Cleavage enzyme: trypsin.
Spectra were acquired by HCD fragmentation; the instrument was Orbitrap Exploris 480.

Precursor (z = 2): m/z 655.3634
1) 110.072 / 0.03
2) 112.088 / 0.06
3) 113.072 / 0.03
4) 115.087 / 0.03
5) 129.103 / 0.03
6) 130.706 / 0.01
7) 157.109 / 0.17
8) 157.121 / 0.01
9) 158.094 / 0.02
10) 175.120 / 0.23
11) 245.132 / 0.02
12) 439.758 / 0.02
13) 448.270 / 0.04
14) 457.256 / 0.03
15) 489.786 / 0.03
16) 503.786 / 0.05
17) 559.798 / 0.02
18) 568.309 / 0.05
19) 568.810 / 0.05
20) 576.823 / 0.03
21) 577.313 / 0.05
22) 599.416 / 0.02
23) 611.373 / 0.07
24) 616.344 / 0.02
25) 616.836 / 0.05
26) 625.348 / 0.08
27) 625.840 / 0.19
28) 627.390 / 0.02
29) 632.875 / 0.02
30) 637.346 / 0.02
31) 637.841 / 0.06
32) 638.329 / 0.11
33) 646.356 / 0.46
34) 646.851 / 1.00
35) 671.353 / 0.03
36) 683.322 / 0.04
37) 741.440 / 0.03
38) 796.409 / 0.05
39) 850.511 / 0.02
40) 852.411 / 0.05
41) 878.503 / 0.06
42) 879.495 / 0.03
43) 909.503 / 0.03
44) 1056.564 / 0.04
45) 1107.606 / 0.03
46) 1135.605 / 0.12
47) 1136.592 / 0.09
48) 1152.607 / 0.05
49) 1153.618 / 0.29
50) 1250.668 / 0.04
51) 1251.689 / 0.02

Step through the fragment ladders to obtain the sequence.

The 2+ precursor ion, m/z 655.3634, has neutral mass 1308.712 Da.

The y-ion series, read from the C-terminus, with a start of 19.018 (water plus a proton):
y1 175.120: +156.102 = R
y(n) 683.322: +508.202 = a gap that this step does not resolve
y(n) 796.409: +113.087 = L/I
y(n) 909.503: +113.094 = L/I
y(n) 1056.564: +147.061 = F
y(n) 1153.618: +97.054 = P
Subtracting the last y ion from MH+: 156.10 = R

b ions, from the N-terminus, starting at a proton (1.007):
b(n) 741.440: +740.433 = a gap that this step does not resolve
b(n) 878.503: +137.063 = H
b(n) 1135.605: +257.102 = a gap (could be A + W, or E + Q, in either order)
From the final b ion to the full peptide (MH+, water subtracted): 156.10 = R

Across the two ladders, b 741.440 to the complement of y 683.322: 114.04 = maybe N, or G + G

Partial sequence: RPFLL<gap 114.04>H<gap 257.102>R. Any L could be I.

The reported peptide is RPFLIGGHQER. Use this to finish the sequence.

114.04 Da is GG, whose residues add up to 114.043.
257.102 Da is QE, whose residues add up to 257.101.
Whole peptide: calculated 1308.705 Da, measured 1308.712.

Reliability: firm, 99%
Ions assigned: immonium H at 110.072 | immonium R-NH3 at 112.088 | y1-H2O at 157.109 | y1-NH3 at 158.094 | y1 at 175.120 | b8^2+ at 439.758 | b9^2+ at 503.786 | b10-NH3^2+ at 559.798 | b10^2+ at 568.309 | b10^2+ iso1 at 568.810 | y10^2+ at 577.313 | precursor-H2O^2+ at 646.356 | precursor-NH3^2+ at 646.851 | y6 at 683.322 | b7 at 741.440 | y7 at 796.409 | a8 at 850.511 | b8 at 878.503 | y8 at 909.503 | y9 at 1056.564 | a10 at 1107.606 | b10 at 1135.605 | y10-NH3 at 1136.592 | y10 at 1153.618